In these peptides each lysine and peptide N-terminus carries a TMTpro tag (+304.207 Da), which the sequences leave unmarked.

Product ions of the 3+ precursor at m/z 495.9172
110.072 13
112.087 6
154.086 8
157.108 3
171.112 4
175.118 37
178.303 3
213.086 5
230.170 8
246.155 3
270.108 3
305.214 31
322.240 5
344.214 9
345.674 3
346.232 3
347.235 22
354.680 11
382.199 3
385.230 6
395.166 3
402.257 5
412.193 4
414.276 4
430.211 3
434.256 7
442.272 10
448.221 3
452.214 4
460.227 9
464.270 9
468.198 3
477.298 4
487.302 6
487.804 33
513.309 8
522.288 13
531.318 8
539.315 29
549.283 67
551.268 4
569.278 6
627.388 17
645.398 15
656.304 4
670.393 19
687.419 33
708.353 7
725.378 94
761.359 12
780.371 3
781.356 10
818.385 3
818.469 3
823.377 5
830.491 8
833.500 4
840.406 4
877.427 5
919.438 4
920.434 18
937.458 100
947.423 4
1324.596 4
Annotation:
  937.458 y8
  725.378 y6
  549.283 b2
  175.118 y1
  305.214 whole tag
  539.315 y4
  920.434 y8-NH3
  522.288 y4-NH3
  110.072 imm(H)
  761.359 b4
  354.680 y6-NH3 2+
  460.227 y8-H2O 2+
  708.353 y6-NH3
  434.256 b1
  385.230 y3-NH3
  112.087 imm(R-NH3)
  402.257 y3
  823.377 y7-NH3
  213.086 int. DP
  840.406 y7
  947.423 b6
  412.193 y7-NH3 2+
  919.438 y8-H2O
  395.166 int. GEHA
  818.385 b5
  270.108 int. PDG
  157.108 y1-H2O
Call: EDPDGEHARR
ID confidence: near certain, 99%
Alternative assignments: none close
Modified residues: only the fixed ones
Formula: C54[13C]7H97N19[15N]2O22
Calculated monoisotopic mass: 1484.7293 Da
Mass error: +0.3 ppm
Share of listed intensity explained: 63%
Source protein: Heterogeneous nuclear ribonucleoprotein M (Hnrnpm, Q9D0E1)
Location: 145-154
Taxon: Mus musculus
Precursor neutral mass: 1484.730 Da
Stretches of unproven order: A8-R9

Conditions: Sample species: Mus musculus. Sample conditions: strain: C57BL/6J; genotype: wild type; mixed in run: ages 6, 15, 24 and 30 months. Protease used: trypsin. Measurements were performed with Orbitrap Fusion Lumos as the instrument.